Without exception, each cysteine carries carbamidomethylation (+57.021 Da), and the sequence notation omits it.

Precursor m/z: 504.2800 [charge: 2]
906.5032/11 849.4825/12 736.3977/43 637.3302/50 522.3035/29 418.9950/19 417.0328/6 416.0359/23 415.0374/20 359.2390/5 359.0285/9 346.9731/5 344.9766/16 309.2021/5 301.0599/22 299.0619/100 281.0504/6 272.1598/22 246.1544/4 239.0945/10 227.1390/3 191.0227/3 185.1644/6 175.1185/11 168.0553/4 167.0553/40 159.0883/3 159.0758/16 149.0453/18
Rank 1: TGLVDYLAR
Certainty: very strong
Mods: none | Molecular formula: C45H74N12O14 | Monoisotopic mass: 1006.5447 Da | Precursor mass error: +0.7 ppm | Backbone bonds with an ion: 8 of 8 | Order not shown by the fragments: none
Interpreted peaks: 159.0758 is b2 | 175.1185 is y1 | 246.1544 is y2 | 272.1598 is b3 | 359.2390 is y3 | 522.3035 is y4 | 637.3302 is y5 | 736.3977 is y6 | 849.4825 is y7 | 906.5032 is y8

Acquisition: The digesting enzyme was trypsin. Instrument of acquisition: Q Exactive Plus.